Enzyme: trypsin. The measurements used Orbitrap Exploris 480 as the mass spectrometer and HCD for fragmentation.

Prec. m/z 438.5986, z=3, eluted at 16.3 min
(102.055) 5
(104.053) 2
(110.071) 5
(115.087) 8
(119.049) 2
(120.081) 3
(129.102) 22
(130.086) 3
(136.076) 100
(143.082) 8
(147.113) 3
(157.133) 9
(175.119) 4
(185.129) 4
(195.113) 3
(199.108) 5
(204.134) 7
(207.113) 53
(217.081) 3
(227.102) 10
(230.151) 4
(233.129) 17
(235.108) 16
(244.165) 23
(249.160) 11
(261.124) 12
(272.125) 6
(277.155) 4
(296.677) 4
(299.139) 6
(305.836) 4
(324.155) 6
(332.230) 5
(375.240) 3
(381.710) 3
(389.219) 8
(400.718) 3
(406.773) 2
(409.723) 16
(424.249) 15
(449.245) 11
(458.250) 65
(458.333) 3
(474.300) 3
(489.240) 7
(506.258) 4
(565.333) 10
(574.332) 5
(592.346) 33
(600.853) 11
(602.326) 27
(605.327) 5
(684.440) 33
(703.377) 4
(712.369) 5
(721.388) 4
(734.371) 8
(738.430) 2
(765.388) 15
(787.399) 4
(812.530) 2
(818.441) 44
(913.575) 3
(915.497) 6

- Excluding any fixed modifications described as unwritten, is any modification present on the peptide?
  No reportable modification.

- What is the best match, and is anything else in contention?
  IASETKPLVISR
Chance of being right: 0.99

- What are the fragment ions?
  102.06	imm. E
157.13	a2
175.12	y1
185.13	b2
244.17	a3
375.24	y3
406.77	y7++
474.30	y4
565.33	y10++
592.35	y11-NH3++
600.85	y11++
684.44	y6
812.53	y7
913.58	y8
Probable co-eluting peptide: AYYPPEPYKGK, charge 3, m/z 438.22; its peaks: y1 147.11, y2 204.13, b2 235.11, y3 332.23, y6 721.39, y7 818.44, y8 915.50